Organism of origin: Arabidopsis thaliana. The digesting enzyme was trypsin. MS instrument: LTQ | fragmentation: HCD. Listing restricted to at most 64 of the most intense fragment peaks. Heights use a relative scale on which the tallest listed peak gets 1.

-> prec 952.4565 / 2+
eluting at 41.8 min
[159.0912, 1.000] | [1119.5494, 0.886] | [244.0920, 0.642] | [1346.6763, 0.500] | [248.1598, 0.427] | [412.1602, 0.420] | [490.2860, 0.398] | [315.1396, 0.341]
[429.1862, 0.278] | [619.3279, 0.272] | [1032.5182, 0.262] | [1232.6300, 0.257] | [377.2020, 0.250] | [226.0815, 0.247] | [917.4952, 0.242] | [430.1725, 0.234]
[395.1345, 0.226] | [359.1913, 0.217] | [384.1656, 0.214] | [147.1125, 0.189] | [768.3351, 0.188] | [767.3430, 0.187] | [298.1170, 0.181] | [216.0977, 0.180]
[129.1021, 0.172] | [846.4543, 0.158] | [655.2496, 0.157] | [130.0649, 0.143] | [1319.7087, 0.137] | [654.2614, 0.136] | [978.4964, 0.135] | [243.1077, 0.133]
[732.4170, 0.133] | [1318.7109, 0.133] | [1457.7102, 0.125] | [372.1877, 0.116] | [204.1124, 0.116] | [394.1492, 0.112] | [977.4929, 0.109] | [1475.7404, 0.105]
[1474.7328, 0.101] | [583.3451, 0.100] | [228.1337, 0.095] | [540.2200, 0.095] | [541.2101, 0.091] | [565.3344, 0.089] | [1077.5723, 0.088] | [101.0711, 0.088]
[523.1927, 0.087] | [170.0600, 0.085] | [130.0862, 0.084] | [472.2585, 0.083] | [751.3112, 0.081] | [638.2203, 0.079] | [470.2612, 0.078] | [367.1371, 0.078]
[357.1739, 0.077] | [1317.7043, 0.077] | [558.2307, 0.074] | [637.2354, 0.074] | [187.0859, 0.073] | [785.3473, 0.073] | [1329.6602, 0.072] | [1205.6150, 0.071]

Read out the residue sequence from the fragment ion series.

The precursor, m/z 952.4565 with charge state 2+, has neutral mass 1902.898 Da.

In the y series, reading runs from the C-terminus and begins at water plus a proton (19.018):
y1 147.1125: +128.0947 = K
y2 248.1598: +101.0473 = T
y3 377.2020: +129.0422 = E
y4 490.2860: +113.0840 = L/I
y5 619.3279: +129.0419 = E
y6 732.4170: +113.0891 = L/I
y7 846.4543: +114.0373 = N
y8 917.4952: +71.0409 = A
y9 1032.5182: +115.0230 = D
y10 1119.5494: +87.0312 = S
y11 1232.6300: +113.0806 = L/I
y12 1346.6763: +114.0463 = N
y13 1474.7328: +128.0565 = Q
MH+ exceeds the last y ion by 429.17, corresponding to an unresolved gap

b ions in order from the N-terminus, measured from a proton (1.007):
b2 244.0920: +243.0847 = a gap that could be D + Q, or E + N, or G + W
b3 430.1725: +186.0805 = W
b4 558.2307: +128.0582 = Q

Result: [243.0847 Da]WQNLSDANLELETK, incomplete where a mass is shown. L stands for leucine or isoleucine, which have the same mass.

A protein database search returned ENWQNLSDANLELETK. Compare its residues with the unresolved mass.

The gap of 243.0847 is EN, calculated 243.086.
Total: 1902.896 Da calculated, 1902.898 Da from the precursor.

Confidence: very strong, 99%
Annotation: 159.09 -> immonium W, 1119.55 -> y10, 244.09 -> b2, 1346.68 -> y12, 248.16 -> y2, 412.16 -> b3-H2O, 490.29 -> y4, 429.19 -> internal NWQ, 619.33 -> y5, 1032.52 -> y9, 1232.63 -> y11, 377.20 -> y3, 226.08 -> b2-H2O, 917.50 -> y8, 430.17 -> b3, 359.19 -> y3-H2O, 147.11 -> y1, 768.34 -> b6-NH3, 767.34 -> b6-H2O, 216.10 -> a2, 129.10 -> y1-H2O, 846.45 -> y7, 655.25 -> b5-NH3, 654.26 -> b5-H2O, 243.11 -> internal QN, 732.42 -> y6, 1457.71 -> y13-NH3, 1475.74 -> y13 isotope, 1474.73 -> y13, 228.13 -> internal NL, 540.22 -> b4-H2O, 101.07 -> immonium Q, 130.09 -> y1-NH3, 470.26 -> internal NLEL, 357.17 -> internal NLE, 558.23 -> b4, 1329.66 -> y12-NH3